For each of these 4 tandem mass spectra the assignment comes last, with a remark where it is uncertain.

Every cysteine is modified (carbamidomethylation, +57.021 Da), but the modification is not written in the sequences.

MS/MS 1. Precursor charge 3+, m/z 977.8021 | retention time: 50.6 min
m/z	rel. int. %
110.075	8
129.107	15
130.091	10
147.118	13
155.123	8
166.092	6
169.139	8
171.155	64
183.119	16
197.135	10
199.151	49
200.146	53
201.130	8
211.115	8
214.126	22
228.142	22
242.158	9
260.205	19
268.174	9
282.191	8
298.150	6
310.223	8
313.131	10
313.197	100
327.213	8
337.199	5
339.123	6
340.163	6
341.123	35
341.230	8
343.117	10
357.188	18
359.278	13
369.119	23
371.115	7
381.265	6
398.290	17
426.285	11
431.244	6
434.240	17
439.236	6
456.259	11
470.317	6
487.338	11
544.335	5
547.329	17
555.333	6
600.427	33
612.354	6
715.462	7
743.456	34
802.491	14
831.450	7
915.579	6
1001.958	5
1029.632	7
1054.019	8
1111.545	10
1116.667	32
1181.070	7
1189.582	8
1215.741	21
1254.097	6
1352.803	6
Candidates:
#1 VNIEGVDSNMCCGTHVSNLSDLQVIK[Acetyl] (55%)
#2 another sequence or form (45%)
Explained peaks:
mz,ion
313.197,y5-NH3(2+)

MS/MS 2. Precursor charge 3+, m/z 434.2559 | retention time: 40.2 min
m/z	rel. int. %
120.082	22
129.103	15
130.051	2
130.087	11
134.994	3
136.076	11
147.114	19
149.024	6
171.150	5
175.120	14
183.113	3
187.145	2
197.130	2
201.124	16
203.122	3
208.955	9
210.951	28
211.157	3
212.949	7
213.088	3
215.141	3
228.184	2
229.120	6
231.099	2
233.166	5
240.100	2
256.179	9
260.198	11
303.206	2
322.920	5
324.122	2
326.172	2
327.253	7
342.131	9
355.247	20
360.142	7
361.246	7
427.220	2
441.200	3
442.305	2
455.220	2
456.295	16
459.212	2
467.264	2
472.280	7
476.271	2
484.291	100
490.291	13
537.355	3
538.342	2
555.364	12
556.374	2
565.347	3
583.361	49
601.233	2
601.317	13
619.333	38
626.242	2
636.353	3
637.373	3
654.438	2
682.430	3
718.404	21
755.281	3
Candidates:
#1 RVVEVVEETIK (99%)
Calculated monoisotopic mass: 1299.7398 Da | Intensity explained: 76% | Bond coverage: 9 of 10 | Source protein: Threonylcarbamoyladenosine tRNA methylthiotransferase (CDKAL1, Q5VV42)
Explained peaks:
mz,ion
147.114,y1
260.198,y2
361.246,y3
490.291,y4
619.333,y5
718.404,y6
256.179,b2
355.247,b3
484.291,b4
583.361,b5
682.430,b6
129.103,y1-H2O
130.087,y1-NH3
472.280,y4-H2O
601.317,y5-H2O
120.082,b2-NH3(2+)
467.264,b4-NH3
565.347,b5-H2O
228.184,a2
327.253,a3
456.295,a4
555.364,a5
654.438,a6
187.145,internal TI-CO
197.130,internal TI-H2O
201.124,internal VE-CO
213.088,internal ET-H2O
215.141,internal TI
229.120,internal VE
231.099,internal ET
342.131,internal EET-H2O
360.142,internal EET
459.212,internal VEET

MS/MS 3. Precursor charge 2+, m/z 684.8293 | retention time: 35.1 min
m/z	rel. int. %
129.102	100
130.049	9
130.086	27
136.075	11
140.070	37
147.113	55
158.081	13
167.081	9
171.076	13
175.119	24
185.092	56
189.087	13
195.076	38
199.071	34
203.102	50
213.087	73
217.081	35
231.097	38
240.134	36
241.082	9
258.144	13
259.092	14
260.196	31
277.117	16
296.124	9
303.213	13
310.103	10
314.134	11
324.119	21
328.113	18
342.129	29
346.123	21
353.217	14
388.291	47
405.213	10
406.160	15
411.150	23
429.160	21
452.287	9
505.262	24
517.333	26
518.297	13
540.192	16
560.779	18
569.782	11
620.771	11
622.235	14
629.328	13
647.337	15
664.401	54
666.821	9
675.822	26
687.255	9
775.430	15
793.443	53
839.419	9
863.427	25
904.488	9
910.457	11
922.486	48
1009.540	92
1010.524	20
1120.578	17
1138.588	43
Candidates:
#1 ETESEEFEKLK (99%)
Calculated monoisotopic mass: 1367.6456 Da | Intensity explained: 61% | Bond coverage: 9 of 10 | Source protein: Caldesmon (CALD1, Q05682)
Explained peaks:
mz,ion
147.113,y1
260.196,y2
388.291,y3
517.333,y4
664.401,y5
793.443,y6
922.486,y7
505.262,y8(2+)
569.782,y9(2+)
231.097,b2
129.102,y1-H2O
130.086,y1-NH3
775.430,y6-H2O
560.779,y9-H2O(2+)
213.087,b2-H2O
342.129,b3-H2O
429.160,b4-H2O
203.102,a2
675.822,precursor-H2O(2+)
189.087,internal ES-CO
199.071,internal ES-H2O
217.081,internal ES
240.134,internal EK-H2O
241.082,internal EE-H2O
258.144,internal EK
259.092,internal EE
277.117,internal EF
328.113,internal ESE-H2O
346.123,internal ESE
405.213,internal FEK
406.160,internal EEF
518.297,internal FEKL

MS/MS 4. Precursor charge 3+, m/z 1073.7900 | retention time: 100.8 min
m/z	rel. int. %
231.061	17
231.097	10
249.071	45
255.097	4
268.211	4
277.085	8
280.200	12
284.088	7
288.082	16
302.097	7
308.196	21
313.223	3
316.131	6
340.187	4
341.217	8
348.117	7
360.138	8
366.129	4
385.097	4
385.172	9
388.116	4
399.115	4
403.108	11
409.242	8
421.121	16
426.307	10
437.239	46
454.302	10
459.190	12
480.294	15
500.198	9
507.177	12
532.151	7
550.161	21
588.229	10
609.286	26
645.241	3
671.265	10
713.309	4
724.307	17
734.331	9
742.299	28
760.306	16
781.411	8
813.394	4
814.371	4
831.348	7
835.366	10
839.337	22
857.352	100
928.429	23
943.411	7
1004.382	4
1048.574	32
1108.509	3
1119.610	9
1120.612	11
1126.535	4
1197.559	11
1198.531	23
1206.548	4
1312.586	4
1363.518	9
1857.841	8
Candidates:
#1 LGLGIDEDDPTADDTSAAVTEEM[Oxidation]PPLEGDDD (90%)
Calculated monoisotopic mass: 3218.3456 Da | Intensity explained: 65% | Bond coverage: 14 of 30 | Source protein: Heat shock protein HSP 90-alpha (HSP90AA1, P07900)
Explained peaks:
mz,ion
249.071,y2
421.121,y4
550.161,y5
760.306,y7
857.352,y8
1004.382,y9
1363.518,y12
341.217,b4
454.302,b5
813.394,b8
928.429,b9
1126.535,b11
1197.559,b12
1312.586,b13
231.061,y2-H2O
403.108,y4-H2O
532.151,y5-H2O
645.241,y6-H2O
839.337,y8-H2O
1108.509,b11-H2O
313.223,a4
426.307,a5
231.097,internal TE
277.085,internal EM[Oxidation]
288.082,internal GDD
302.097,internal ADD
308.196,internal PPL
340.187,internal PLE
360.138,internal TEE
385.172,internal DPTA
437.239,internal PPLE
500.198,internal PTADD
507.177,internal TEEM[Oxidation]
609.286,internal PPLEGD

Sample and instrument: Organism of origin: Homo sapiens. Dissociation method: HCD.